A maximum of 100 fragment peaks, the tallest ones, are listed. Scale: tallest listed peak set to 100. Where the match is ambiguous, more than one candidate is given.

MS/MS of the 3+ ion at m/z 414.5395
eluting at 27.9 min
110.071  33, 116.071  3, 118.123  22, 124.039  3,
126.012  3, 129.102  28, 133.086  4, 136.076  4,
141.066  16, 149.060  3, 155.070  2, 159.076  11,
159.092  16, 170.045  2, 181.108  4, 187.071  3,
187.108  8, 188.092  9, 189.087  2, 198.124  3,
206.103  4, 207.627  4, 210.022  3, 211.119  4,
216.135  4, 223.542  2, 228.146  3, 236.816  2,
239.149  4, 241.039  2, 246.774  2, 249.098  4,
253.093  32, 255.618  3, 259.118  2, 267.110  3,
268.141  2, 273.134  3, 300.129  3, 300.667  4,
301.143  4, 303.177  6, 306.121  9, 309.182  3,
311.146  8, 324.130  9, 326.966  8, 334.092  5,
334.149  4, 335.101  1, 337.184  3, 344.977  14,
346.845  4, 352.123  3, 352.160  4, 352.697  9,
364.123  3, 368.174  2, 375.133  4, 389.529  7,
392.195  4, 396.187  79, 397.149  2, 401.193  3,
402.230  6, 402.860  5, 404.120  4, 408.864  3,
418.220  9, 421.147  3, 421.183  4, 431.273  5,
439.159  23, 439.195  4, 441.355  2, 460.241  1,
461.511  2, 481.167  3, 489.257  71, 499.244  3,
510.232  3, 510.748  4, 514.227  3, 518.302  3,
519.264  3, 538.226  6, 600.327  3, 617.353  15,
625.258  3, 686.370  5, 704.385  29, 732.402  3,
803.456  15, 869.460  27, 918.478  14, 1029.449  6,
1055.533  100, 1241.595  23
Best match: GEHDVSKARGW
Assignment confidence: 0.99
Formula: C53H80N18O17 | Calculated monoisotopic mass: 1240.5949 Da | Error: +1.4 ppm | Share of listed intensity explained: 55% | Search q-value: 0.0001 | From protein: BAR/IMD domain-containing adapter protein 2-like 1 (BAIAP2L1, Q9UHR4) | Protein positions: 381-391 | Residues whose order the peaks leave open: G1-E2, R9-G10
Fragment matches: [(1055.533, "y9"), (489.257, "y4"), (110.071, "immonium H"), (253.093, "int(HD)"), (704.385, "y6"), (439.159, "b4"), (159.092, "immonium W"), (617.353, "y5"), (803.456, "y7"), (918.478, "y8"), (159.076, "a2"), (306.121, "b3-H2O"), (324.130, "b3"), (418.220, "y3"), (352.697, "y6^2"), (187.108, "int(VS)"), (538.226, "b5"), (402.230, "y7^2"), (686.370, "y6-H2O"), (300.667, "y5-NH3^2"), (352.160, "int(HDV)"), (216.135, "int(SK)"), (510.748, "b10-NH3^2"), (249.098, "int(EH-H2O)"), (439.195, "int(HDVS)"), (510.232, "a5"), (267.110, "int(EH)"), (198.124, "int(SK-H2O)"), (228.146, "int(AR)"), (600.327, "y5-NH3"), (309.182, "y5^2"), (519.264, "b10^2"), (625.258, "b6"), (421.147, "b4-H2O"), (187.071, "b2"), (401.193, "y3-NH3"), (408.864, "p-NH3^3"), (368.174, "b7-H2O^2")]

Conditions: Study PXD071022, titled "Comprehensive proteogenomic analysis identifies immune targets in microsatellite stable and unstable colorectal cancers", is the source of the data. The analysed material came from Homo sapiens. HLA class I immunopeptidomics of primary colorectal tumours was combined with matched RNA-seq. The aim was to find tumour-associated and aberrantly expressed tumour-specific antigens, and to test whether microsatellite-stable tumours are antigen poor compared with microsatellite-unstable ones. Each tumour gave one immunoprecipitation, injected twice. Experimental condition: material: primary tumor tissue (sigmoid colon); clinical group: colon adenocarcinoma; extract: HLA class I peptides (W6/32 immunoprecipitation). Measurement was carried out with no protease digestion. Instrument = Orbitrap Ascend.